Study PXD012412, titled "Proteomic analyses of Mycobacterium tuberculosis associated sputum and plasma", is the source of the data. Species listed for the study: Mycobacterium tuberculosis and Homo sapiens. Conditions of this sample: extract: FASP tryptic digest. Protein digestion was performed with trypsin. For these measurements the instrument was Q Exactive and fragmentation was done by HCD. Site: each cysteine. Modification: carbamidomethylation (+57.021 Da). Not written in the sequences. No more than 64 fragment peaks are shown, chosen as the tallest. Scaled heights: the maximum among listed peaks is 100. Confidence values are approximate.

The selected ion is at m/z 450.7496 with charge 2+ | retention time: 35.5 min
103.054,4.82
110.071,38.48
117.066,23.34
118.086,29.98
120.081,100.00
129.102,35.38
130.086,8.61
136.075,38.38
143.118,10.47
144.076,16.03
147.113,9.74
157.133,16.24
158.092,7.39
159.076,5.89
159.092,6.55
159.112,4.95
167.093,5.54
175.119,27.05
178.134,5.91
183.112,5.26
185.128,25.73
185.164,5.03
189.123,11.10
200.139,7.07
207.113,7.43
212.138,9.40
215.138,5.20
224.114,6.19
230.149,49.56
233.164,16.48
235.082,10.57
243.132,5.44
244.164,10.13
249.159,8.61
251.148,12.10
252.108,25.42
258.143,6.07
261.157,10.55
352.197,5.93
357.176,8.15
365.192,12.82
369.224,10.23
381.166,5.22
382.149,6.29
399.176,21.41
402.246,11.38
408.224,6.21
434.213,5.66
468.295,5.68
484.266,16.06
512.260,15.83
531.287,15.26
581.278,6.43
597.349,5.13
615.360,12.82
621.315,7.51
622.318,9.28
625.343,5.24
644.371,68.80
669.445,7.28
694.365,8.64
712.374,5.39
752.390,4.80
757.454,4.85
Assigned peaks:
y1 +V	118.086
y2 +A	189.123
b2 +LF	261.157
b4 +NH	512.260
b5 +L	625.343
b6 +S	712.374
y3-H2O	258.143
b6-H2O	694.365
a2	233.164
a4	484.266
a5	597.349
int(NHL)	365.192
int(FNH)	399.176
Imm-H	110.071
Imm-F	120.081
Top candidate: LFNHLSAV
Match confidence: likely, 65%
Close rivals: none
Neutral mass: 899.485 Da